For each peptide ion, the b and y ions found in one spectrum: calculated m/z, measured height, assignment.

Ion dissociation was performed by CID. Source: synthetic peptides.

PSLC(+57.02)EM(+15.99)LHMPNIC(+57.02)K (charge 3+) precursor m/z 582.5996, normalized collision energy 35
[185.092,6] (b2), [298.176,5] (b3),
[307.143,9] (y2), [316.165,3] (y5^2+),
[381.685,3] (y6^2+), [420.228,3] (y3),
[450.215,12] (y7^2+), [458.207,16] (b4),
[492.717,21] (b8^2+), [506.757,10] (y8^2+),
[534.270,5] (y4), [558.238,39] (b9^2+),
[587.249,3] (b5), [606.764,1] (b10^2+),
[631.323,71] (y5), [644.796,19] (y10^2+),
[663.786,9] (b11^2+), [720.328,14] (b12^2+),
[724.811,51] (y11^2+), [734.285,9] (b6),
[762.364,16] (y6), [781.353,91] (y12^2+),
[800.343,15] (b13^2+), [824.869,100] (y13^2+),
[847.369,8] (b7), [899.423,5] (y7),
[984.428,3] (b8), [1012.507,1] (y8),
[1115.468,2] (b9), [1159.542,1] (y9),
[1439.648,1] (b12)

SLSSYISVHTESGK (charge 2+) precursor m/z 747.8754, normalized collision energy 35
[288.155,2] (b3), [291.166,9] (y3),
[375.187,1] (b4), [379.196,1] (y7^2+),
[420.209,4] (y4), [422.712,1] (y8^2+),
[479.254,3] (y9^2+), [521.257,19] (y5),
[538.251,6] (b5), [538.275,6] (b10^2+),
[560.785,5] (y10^2+), [602.796,1] (b11^2+),
[604.301,17] (y11^2+), [646.312,1] (b12^2+),
[647.817,64] (y12^2+), [651.335,5] (b6),
[658.315,42] (y6), [674.823,1] (b13^2+),
[704.359,3] (y13^2+), [757.384,17] (y7),
[837.435,1] (b8), [844.416,100] (y8),
[957.500,66] (y9), [974.494,12] (b9),
[1075.542,5] (b10), [1120.563,16] (y10),
[1204.584,11] (b11), [1207.595,11] (y11),
[1291.616,4] (b12), [1294.627,16] (y12),
[1348.638,2] (b13), [1407.711,1] (y13)

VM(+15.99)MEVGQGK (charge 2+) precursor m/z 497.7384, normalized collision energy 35
[147.113,1] (y1), [195.111,1] (y4^2+),
[204.134,4] (y2), [247.111,18] (b2),
[309.166,1] (y6^2+), [332.193,1] (y3),
[374.687,1] (y7^2+), [378.152,6] (b3),
[389.214,14] (y4), [448.204,16] (y8^2+),
[488.283,21] (y5), [507.194,5] (b4),
[606.263,6] (b5), [617.325,14] (y6),
[663.284,1] (b6), [748.366,100] (y7),
[791.343,5] (b7), [848.364,1] (b8),
[895.401,4] (y8)

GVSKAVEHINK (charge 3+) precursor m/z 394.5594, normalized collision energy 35
[131.081,1] (y2^2+), [147.113,2] (y1),
[157.097,7] (b2), [222.134,1] (b5^2+),
[244.129,3] (b3), [256.153,7] (y4^2+),
[261.156,3] (y2), [271.668,1] (b6^2+),
[320.674,2] (y5^2+), [336.190,3] (b7^2+),
[370.208,4] (y6^2+), [372.224,2] (b4),
[374.240,11] (y3), [404.719,5] (b8^2+),
[405.727,4] (y7^2+), [443.261,2] (b5),
[461.261,4] (b9^2+), [469.775,10] (y8^2+),
[511.299,6] (y4), [513.291,100] (y9^2+),
[518.283,10] (b10^2+), [542.330,12] (b6),
[562.825,2] (y10^2+), [640.341,3] (y5),
[671.372,3] (b7), [739.410,3] (y6),
[808.431,1] (b8), [810.447,7] (y7)

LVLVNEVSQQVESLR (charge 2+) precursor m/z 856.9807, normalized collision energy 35
[288.203,6] (y2), [326.244,9] (b3),
[375.235,32] (y3), [425.312,8] (b4),
[430.235,1] (y7^2+), [504.278,46] (y4),
[523.285,1] (y9^2+), [539.355,4] (b5),
[587.807,1] (y10^2+), [603.346,27] (y5),
[644.828,6] (y11^2+), [668.398,21] (b6),
[694.362,10] (y12^2+), [731.405,28] (y6),
[750.904,40] (y13^2+), [767.466,24] (b7),
[800.439,5] (y14^2+), [854.498,1] (b8),
[859.463,1] (y7), [946.495,100] (y8),
[982.557,13] (b9), [1045.564,45] (y9),
[1110.615,20] (b10), [1174.606,22] (y10),
[1209.684,34] (b11), [1288.649,55] (y11),
[1338.726,28] (b12), [1387.718,12] (y12),
[1425.758,6] (b13), [1500.802,4] (y13),
[1538.842,6] (b14)

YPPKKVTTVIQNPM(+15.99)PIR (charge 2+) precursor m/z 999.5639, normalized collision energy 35
[288.203,1] (y2), [358.176,3] (b3),
[385.256,11] (y3), [458.269,1] (b8^2+),
[486.271,14] (b4), [492.768,1] (y8^2+),
[532.291,5] (y4), [542.303,1] (y9^2+),
[564.345,2] (b10^2+), [592.826,1] (y10^2+),
[614.366,18] (b5), [628.374,2] (b11^2+),
[629.344,41] (y5), [685.396,7] (b12^2+),
[713.434,45] (b6), [733.922,1] (b13^2+),
[743.387,51] (y6), [756.932,5] (y13^2+),
[807.440,25] (b14^2+), [814.482,21] (b7),
[820.979,8] (y14^2+), [869.506,95] (y15^2+),
[871.445,52] (y7), [915.530,24] (b8),
[918.032,82] (y16^2+), [984.530,80] (y8),
[1014.598,54] (b9), [1083.598,36] (y9),
[1127.682,46] (b10), [1184.646,38] (y10),
[1255.741,54] (b11), [1285.693,100] (y11),
[1369.784,49] (b12), [1384.762,82] (y12),
[1466.837,2] (b13), [1512.857,41] (y13),
[1613.872,8] (b14), [1640.952,33] (y14),
[1738.004,42] (y15), [1824.009,7] (b16)

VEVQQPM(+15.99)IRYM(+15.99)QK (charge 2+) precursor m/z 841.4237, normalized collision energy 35
[275.171,2] (y2), [328.187,7] (b3),
[422.207,6] (y3), [427.731,2] (y6^2+),
[456.245,10] (b4), [501.249,1] (y7^2+),
[549.292,4] (b9^2+), [584.304,17] (b5),
[585.270,11] (y4), [613.805,5] (y9^2+),
[630.824,3] (b10^2+), [677.834,18] (y10^2+),
[681.357,2] (b6), [704.342,5] (b11^2+),
[727.368,88] (y11^2+), [741.371,17] (y5),
[768.371,14] (b12^2+), [791.889,11] (y12^2+),
[828.392,2] (b7), [854.455,4] (y6),
[941.476,6] (b8), [1001.491,2] (y7),
[1097.577,11] (b9), [1098.543,100] (y8),
[1226.602,16] (y9), [1260.641,6] (b10),
[1354.661,5] (y10), [1407.676,5] (b11),
[1453.729,1] (y11), [1535.734,4] (b12)

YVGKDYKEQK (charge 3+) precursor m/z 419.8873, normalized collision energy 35
[147.113,1] (y1), [263.139,8] (b2),
[275.171,6] (y2), [320.160,1] (b3),
[348.190,100] (y5^2+), [363.676,2] (b6^2+),
[404.214,3] (y3), [405.703,1] (y6^2+),
[448.255,6] (b4), [469.751,1] (y7^2+),
[492.245,6] (b8^2+), [498.261,39] (y8^2+),
[547.796,4] (y9^2+), [556.275,1] (b9^2+),
[563.282,59] (b5), [810.399,2] (y6),
[854.441,1] (b7)

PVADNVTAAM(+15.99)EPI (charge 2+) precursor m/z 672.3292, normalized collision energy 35
[197.128,1] (b2), [229.155,37] (y2),
[268.166,4] (b3), [358.197,13] (y3),
[383.193,7] (b4), [497.235,7] (b5),
[505.233,23] (y4), [576.270,70] (y5),
[596.304,58] (b6), [647.307,31] (y6),
[697.352,28] (b7), [748.355,60] (y7),
[768.389,64] (b8), [839.426,29] (b9),
[847.423,6] (y8), [961.466,2] (y9),
[986.461,33] (b10), [1076.493,4] (y10),
[1115.504,100] (b11), [1147.530,1] (y11),
[1212.557,1] (b12), [1246.598,1] (y12)

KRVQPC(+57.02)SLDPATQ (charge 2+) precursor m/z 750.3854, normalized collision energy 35
[248.124,2] (y2), [285.203,1] (b2),
[319.161,1] (y3), [384.272,1] (b3),
[385.211,1] (b6^2+), [416.214,16] (y4),
[428.727,1] (b7^2+), [512.330,5] (b4),
[531.241,2] (y5), [542.782,1] (b9^2+),
[591.308,1] (b10^2+), [609.383,1] (b5),
[626.827,4] (b11^2+), [677.351,23] (b12^2+),
[686.338,100] (y12^2+), [769.414,1] (b6),
[856.446,1] (b7), [891.388,1] (y8),
[969.530,4] (b8), [988.440,4] (y9),
[1084.557,43] (b9), [1116.499,1] (y10),
[1181.609,1] (b10), [1215.567,1] (y11),
[1252.647,2] (b11), [1353.694,2] (b12),
[1371.669,1] (y12)